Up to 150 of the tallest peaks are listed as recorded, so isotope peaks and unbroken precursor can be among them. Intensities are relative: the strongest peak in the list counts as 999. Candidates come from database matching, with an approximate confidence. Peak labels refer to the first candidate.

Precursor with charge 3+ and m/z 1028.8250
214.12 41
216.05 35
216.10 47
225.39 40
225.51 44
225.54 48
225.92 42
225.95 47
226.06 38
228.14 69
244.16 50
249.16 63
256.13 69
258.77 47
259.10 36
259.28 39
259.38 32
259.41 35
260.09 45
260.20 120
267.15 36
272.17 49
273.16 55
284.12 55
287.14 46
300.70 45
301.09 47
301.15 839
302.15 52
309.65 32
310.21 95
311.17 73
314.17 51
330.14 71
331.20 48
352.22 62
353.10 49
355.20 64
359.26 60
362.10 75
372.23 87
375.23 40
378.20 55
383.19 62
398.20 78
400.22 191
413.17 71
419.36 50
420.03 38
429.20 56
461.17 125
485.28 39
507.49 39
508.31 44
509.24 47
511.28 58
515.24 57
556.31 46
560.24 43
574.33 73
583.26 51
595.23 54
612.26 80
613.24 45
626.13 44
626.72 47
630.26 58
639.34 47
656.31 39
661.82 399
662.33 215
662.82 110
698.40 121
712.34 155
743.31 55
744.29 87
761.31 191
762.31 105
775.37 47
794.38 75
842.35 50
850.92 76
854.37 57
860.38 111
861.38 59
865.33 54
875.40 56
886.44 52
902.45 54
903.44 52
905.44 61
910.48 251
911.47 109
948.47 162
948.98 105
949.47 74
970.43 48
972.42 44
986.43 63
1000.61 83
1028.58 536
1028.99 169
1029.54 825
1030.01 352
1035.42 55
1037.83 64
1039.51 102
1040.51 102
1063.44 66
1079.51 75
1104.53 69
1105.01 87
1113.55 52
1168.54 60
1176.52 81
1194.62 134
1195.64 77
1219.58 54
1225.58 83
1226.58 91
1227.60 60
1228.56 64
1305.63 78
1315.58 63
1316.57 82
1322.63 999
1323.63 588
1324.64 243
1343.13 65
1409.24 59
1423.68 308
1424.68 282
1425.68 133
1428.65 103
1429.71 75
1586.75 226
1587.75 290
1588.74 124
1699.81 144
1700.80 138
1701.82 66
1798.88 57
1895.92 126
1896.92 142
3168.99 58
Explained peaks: y2 +IK 260.20, y3 +V 359.26, y6 +HCV 698.40, y8 +PD 910.48, y9 +E 1039.51, y10 +E 1168.54, y11 +G 1225.58, y12 +P 1322.63, y12++ 661.82, y13 +T 1423.68, y13++ 712.34, y14 +Y 1586.75, y15 +L 1699.81, y16 +V 1798.88, y17++ +P 948.47, y24++ 1343.13, b3 +SNV 301.15, b4 +V 400.22, b5 +D 515.24, b6 +D 630.26, b7 +M 761.31, b8 +V 860.38, y12-NH3 1305.63, y19-NH3++ 1040.51, y20-NH3++ 1104.53, y22-NH3++ 1219.58, b3-NH3 284.12, b4-NH3 383.19, b6-H2O 612.26, b6-NH3 613.24, b7-H2O 743.31, b7-NH3 744.29, b9-H2O 970.43, a3 273.16, a4 372.23, internal NV 214.12, internal QS 216.10, internal VQ 228.14, internal CVV 302.15, internal PVL 310.21, internal NPV 311.17, internal DDM 362.10, internal SNPV 398.20, internal PGEE 413.17, internal VDDM 461.17, b8 M+1 861.38, y17++ M+1 948.98, y17++ M+2 949.47, y11 M+1 1226.58, y12 M+1 1323.63, y12 M+2 1324.64, y13 M+1 1424.68, y13 M+2 1425.68, y14 M+1 1587.75, y15 M+1 1700.80
Candidate sequences:
- SNVVDDMVQSNPVLYTPGEEPDHCVVIK	0.99
Formula: C133H210N34O46S2
Theoretical neutral mass: 3083.4580 Da
Mass error: -1.6 ppm
Explained intensity: 54%
Backbone bonds with an ion: 19 of 27
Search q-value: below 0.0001
Protein: Inositol-3-phosphate synthase 1 (ISYNA1, Q9NPH2)
Order taken from the database: S1-V3, Q9-N11, P21-D22, H23-V25, I27-K28

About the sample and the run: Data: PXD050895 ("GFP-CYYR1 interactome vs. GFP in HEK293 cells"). Source organism: Homo sapiens. Sample details: strain: HEK293; material: cell lysate; extract: GFP-Trap affinity pull-down. enzyme=trypsin. How were the spectra acquired? On Q Exactive HF-X, using HCD.